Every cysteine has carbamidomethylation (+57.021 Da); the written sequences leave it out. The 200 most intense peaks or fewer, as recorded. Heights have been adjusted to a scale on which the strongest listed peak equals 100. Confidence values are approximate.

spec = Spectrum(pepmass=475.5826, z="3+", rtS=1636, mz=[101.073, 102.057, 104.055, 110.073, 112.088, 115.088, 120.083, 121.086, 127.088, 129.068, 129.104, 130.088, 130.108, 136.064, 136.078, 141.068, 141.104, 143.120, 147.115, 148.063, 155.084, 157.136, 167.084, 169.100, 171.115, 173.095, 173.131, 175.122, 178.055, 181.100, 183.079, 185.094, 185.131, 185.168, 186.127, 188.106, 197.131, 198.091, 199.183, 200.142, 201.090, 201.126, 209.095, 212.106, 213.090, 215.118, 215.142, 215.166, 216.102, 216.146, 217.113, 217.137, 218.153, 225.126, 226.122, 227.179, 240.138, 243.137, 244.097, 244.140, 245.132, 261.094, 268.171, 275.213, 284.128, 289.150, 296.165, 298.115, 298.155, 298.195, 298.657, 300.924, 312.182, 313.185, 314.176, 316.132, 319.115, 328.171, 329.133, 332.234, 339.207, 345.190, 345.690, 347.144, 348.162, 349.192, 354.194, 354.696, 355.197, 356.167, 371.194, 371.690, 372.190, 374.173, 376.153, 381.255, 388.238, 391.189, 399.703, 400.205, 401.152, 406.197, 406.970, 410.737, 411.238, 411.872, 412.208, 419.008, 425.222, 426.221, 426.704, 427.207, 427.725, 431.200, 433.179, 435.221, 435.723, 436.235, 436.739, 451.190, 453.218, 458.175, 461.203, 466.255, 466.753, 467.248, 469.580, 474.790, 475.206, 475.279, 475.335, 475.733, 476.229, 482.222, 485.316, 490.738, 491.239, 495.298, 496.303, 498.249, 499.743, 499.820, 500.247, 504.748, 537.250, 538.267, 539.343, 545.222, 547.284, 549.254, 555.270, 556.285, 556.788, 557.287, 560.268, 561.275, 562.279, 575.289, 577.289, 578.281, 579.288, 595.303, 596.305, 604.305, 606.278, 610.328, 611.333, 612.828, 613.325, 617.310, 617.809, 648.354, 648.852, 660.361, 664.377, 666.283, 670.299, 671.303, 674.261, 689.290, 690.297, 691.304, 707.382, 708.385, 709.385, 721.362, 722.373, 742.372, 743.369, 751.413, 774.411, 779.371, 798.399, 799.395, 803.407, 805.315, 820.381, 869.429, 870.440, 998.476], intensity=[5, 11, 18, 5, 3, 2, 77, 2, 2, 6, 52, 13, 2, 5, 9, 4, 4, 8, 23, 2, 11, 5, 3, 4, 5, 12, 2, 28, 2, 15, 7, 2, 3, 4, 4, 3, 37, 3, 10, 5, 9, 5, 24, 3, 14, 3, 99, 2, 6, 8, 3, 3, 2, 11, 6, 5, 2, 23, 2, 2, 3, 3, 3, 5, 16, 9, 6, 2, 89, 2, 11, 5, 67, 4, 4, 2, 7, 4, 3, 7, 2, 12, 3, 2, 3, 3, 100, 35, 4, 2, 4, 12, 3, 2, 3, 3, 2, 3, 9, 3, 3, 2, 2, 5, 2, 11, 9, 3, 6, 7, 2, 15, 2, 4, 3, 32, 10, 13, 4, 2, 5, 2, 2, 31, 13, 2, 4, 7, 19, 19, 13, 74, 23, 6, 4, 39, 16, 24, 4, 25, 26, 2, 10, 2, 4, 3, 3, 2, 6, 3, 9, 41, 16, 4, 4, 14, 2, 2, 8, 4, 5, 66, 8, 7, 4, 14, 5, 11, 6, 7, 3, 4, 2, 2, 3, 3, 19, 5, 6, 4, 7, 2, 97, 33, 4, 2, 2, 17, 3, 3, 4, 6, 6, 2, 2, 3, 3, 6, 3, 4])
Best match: EALLEAKDENHR
Confidence: 0.99
Calculated mass: 1423.7056 Da; Precursor error: +14.3 ppm; Intensity explained: 22%; Bond coverage: 11 of 11; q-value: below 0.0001; Precursor neutral mass: 1423.726 Da; Order taken from the database: none
Peak annotations: 102.057 -> a1, 110.073 -> H immonium, 112.088 -> R-NH3 immonium, 173.095 -> a2, 175.122 -> y1, 183.079 -> b2-H2O, 201.090 -> b2, 296.165 -> b3-H2O, 312.182 -> y2, 313.185 -> y2 M+1, 314.176 -> b3, 371.194 -> y9^3+, 391.189 -> y6-NH3^2+, 399.703 -> y6^2+, 400.205 -> y6^2+ M+1, 426.221 -> y3, 426.704 -> y7-NH3^2+, 435.221 -> y7^2+, 435.723 -> y7^2+ M+1, 469.580 -> precursor-H2O^3+, 490.738 -> y8-H2O^2+, 491.239 -> y8-H2O^2+ M+1, 499.743 -> y8^2+, 500.247 -> y8^2+ M+1, 547.284 -> y9-H2O^2+, 555.270 -> y4, 556.285 -> y9^2+, 556.788 -> y9^2+ M+1, 557.287 -> y9^2+ M+2, 612.828 -> y10^2+, 613.325 -> y10^2+ M+1, 648.354 -> y11^2+, 648.852 -> y11^2+ M+1, 670.299 -> y5, 671.303 -> y5 M+1, 798.399 -> y6, 799.395 -> y6 M+1, 869.429 -> y7, 870.440 -> y7 M+1, 998.476 -> y8
Probably mixed in: ELPDYGKK (2+), giving 147.115 -> y1, 243.137 -> b2, 275.213 -> y2, 332.234 -> y3, 495.298 -> y4, 610.328 -> y5, 707.382 -> y6, 803.407 -> b7

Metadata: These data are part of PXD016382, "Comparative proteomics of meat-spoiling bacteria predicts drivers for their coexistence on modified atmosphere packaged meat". The sample: material: bacterial cells; medium: meat simulation medium; time: exponential growth phase. Proteins were cut into peptides with trypsin. The peptide ions were fragmented by HCD; the mass spectrometer was Q Exactive HF-X.